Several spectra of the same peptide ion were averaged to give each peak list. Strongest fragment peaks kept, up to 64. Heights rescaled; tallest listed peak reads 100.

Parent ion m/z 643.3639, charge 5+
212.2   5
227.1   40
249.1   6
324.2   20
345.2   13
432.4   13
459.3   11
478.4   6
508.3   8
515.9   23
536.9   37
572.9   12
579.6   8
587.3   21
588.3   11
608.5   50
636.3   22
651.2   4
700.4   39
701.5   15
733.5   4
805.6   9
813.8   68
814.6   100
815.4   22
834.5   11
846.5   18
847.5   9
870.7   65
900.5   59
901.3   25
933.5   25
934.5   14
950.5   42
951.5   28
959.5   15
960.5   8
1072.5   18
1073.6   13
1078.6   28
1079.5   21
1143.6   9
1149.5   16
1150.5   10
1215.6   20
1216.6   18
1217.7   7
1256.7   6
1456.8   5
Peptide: SEAPEPTRPAIPILLAVGAIHQHLIQN[+0.9840]GLR
ID confidence: 0.35
Next best: SEAPEPTRPAIPILLAVGAIHQ[+0.9840]HLIQNGLR, 0.35; SEAPEPTRPAIPILLAVGAIHQHLIQ[+0.9840]NGLR, 0.15
Source protein: Ferredoxin-dependent glutamate synthase, chloroplastic (GLSF, P23225) | Location: 708-737
Explained peaks under the best match:
mz,ion
345.2,y3
588.3,y5
814.6,y15^2 or y7
834.5,y23^3
870.7,y16^2
900.5,y25^3
933.5,y8-18 or b19-18^2
951.5,y8
1149.5,b11
1150.5,b11+i
1216.6,y10
1217.7,y10+i
1256.7,b24^2

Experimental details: Material from Zea mays was analysed. Fragmentation was carried out by HCD. Low-resolution MS/MS; allow 0.5 m/z on fragment masses.